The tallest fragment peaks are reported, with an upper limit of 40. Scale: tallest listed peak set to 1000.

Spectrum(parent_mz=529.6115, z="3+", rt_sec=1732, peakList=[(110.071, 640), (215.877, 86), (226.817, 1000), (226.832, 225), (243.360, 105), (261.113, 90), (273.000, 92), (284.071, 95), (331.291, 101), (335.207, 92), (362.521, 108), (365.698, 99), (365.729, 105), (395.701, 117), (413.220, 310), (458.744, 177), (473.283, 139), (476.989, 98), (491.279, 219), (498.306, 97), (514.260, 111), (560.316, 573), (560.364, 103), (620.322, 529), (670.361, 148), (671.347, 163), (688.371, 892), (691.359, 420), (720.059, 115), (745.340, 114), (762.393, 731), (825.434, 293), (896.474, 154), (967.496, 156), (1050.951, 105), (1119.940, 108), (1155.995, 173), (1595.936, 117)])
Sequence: [TMTpro]-DAEAAHQSGAGLR (prob. 99%)
Calculated mass: 1585.8133 Da
Intensity explained: 59%
Cleavages seen: 7 of 12
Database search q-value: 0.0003
Source protein: Chemotaxis protein (tsr, Q6MR38)
Protein positions: 172-184
Residues whose order the peaks leave open: D1-A2, G9-R13
Annotation: y7 (688.371), b5 (762.393), immonium H (110.071), y6 (560.316), b3 (620.322), b4 (691.359), y8++ (413.220), y8 (825.434), b2 (491.279), y7-NH3 (671.347), y9 (896.474), y7-H2O (670.361), y5 (473.283), b7++ (514.260)

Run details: The origin of the sample is Bdellovibrio bacteriovorus HD100. Recorded for this sample: strain: HD100 and K-12 MG1655; material: cell pellet; genotype: wild type; medium: Ca/HEPES buffer. Digestion: trypsin. Note that the instrument was Orbitrap Fusion Lumos.